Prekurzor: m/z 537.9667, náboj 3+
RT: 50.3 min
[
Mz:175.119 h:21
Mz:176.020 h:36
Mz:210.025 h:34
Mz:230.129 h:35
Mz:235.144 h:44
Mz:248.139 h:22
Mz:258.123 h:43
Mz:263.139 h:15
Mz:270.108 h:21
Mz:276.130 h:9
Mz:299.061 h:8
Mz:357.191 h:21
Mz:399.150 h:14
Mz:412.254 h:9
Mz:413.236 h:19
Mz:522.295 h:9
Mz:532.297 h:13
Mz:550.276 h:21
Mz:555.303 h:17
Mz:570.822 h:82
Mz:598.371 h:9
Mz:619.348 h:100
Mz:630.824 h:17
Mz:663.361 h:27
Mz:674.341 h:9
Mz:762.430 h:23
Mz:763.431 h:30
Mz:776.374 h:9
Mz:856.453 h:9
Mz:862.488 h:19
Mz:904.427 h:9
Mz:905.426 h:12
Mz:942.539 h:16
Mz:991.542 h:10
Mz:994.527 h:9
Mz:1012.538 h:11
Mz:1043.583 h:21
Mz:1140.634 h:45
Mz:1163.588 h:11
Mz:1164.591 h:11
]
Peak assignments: 942.539 is y8, 1043.583 is y9 +T, 522.295 is y9^2, 1140.634 is y10 +P, 570.822 is y10^2, 619.348 is y11^2 +P, 413.236 is y11^3, 258.123 is b2-H2O, 357.191 is b3-H2O, 248.139 is a2
Peptide call: QFVPPTTLRPAQEK
ID confidence: 90%
Modified residues: none | Chemical formula: C73H118N20O21 | Calculated mass: 1610.8780 Da | Precursor error: +0.1 ppm | Intensity explained: 42% | Cleavages seen: 4 of 13 | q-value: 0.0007 | Species: Salmo salar | Measured neutral mass: 1610.878 Da

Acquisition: The sample was sourced from Salmo salar. Sample conditions: material: blood plasma. The peptides come from proteins digested with trypsin. Spectra from Q Exactive.